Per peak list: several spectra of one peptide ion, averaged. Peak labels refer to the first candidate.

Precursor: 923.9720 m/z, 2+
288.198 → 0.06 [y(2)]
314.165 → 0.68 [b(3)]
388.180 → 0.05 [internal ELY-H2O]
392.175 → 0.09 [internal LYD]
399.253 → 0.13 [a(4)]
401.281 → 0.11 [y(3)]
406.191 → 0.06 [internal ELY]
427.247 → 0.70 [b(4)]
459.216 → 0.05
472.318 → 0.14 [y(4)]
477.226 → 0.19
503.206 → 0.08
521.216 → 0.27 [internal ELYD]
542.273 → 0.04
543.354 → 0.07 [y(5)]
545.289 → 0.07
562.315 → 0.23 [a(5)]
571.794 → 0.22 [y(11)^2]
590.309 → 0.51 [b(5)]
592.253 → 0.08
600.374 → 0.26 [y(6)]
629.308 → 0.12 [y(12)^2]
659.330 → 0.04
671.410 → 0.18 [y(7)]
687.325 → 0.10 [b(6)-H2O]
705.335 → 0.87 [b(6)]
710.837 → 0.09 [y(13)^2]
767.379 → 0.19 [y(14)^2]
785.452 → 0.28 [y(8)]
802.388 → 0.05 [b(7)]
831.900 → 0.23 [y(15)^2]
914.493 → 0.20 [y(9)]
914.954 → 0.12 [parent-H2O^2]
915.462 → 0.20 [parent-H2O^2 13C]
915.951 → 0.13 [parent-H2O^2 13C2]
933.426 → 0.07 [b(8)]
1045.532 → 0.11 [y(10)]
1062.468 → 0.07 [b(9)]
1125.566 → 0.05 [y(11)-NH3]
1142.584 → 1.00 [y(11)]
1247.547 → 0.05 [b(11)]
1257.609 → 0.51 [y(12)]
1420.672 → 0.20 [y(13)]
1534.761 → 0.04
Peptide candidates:
- AIELYDPMENAGAALIR (very high)
Modified residues: none; Elemental formula: C81H131N21O26S; Monoisotopic mass: 1845.9295 Da; Share of listed intensity explained: 93%; Backbone bonds with an ion: 14 of 16; Residues the ladder does not order: A1-I2, I16-R17

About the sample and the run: The sample derives from Zea mays. Fragmented using CID.